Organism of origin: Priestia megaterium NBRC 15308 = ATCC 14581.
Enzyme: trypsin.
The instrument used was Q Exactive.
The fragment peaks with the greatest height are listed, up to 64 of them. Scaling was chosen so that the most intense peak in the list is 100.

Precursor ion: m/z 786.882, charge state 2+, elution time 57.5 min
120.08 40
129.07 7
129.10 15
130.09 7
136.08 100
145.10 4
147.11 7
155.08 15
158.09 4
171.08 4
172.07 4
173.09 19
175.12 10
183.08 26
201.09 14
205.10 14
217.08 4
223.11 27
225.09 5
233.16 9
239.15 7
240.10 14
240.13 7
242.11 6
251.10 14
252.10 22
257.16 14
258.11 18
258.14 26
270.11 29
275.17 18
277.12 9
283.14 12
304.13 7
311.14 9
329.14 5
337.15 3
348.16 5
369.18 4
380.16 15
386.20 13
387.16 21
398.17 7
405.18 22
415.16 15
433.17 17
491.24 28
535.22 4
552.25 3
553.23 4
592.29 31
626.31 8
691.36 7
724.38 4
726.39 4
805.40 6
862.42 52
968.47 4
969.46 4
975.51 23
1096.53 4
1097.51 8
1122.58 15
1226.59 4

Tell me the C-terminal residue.
It is lysine (K).

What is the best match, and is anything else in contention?
1. EASYFLGNVTSEQK - 0.99

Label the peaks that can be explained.
- 120.08: immonium F
- 129.10: y1-H2O
- 130.09: y1-NH3
- 136.08: immonium Y
- 147.11: y1
- 172.07: internal GN
- 173.09: a2
- 183.08: b2-H2O
- 201.09: b2
- 217.08: internal SE
- 223.11: internal SY-CO
- 240.10: internal EQ-H2O
- 251.10: internal SY
- 257.16: y2-H2O
- 258.11: internal EQ
- 258.14: y2-NH3
- 270.11: b3-H2O
- 275.17: y2
- 283.14: internal YF-CO
- 311.14: internal YF
- 380.16: internal SYF-H2O
- 386.20: y3-H2O
- 398.17: internal SYF
- 433.17: b4-H2O
- 491.24: y4
- 592.29: y5
- 691.36: y6
- 805.40: y7
- 862.42: y8
- 975.51: y9
- 1122.58: y10

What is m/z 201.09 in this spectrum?
m/z 201.09 is identified as b2, representing the first 2 residues (EA), charge 1+.